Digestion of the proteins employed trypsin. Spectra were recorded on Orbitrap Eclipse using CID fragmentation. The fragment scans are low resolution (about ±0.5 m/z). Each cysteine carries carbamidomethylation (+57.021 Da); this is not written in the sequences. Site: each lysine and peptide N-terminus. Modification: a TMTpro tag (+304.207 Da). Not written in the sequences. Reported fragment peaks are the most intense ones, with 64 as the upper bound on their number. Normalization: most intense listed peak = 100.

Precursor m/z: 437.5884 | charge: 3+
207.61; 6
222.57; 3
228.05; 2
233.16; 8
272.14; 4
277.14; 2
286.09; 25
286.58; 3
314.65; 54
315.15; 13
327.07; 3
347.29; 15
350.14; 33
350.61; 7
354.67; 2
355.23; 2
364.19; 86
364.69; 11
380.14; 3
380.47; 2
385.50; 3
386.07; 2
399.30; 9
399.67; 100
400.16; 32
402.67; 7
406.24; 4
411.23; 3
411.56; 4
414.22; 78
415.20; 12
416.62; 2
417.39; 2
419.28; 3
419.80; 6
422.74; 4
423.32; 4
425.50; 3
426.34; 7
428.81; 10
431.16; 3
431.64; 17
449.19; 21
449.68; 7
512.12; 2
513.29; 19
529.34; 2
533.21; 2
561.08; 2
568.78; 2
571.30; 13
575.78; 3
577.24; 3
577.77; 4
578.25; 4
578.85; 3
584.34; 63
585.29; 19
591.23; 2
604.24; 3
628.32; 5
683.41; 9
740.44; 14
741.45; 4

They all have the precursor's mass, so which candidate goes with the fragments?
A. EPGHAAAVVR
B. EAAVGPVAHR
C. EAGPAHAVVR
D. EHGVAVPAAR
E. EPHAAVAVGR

EHGVAVPAAR (D). How many b and y ions does each candidate match? 2 for A, 2 for B, 3 for C, 15 for D and 3 for E.

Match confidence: 99%
Fragment assignments: 286.09 -> b(2)^2, 314.65 -> b(3)^2, 364.19 -> b(4)^2, 399.67 -> b(5)^2, 406.24 -> a(1), 414.22 -> y(4), 415.20 -> y(4) 13C, 431.64 -> p-H2O^3, 449.19 -> b(6)^2, 513.29 -> y(5), 568.78 -> b(9)^2, 571.30 -> b(2), 584.34 -> y(6), 585.29 -> y(6) 13C, 628.32 -> b(3), 683.41 -> y(7), 740.44 -> y(8), 741.45 -> y(8) 13C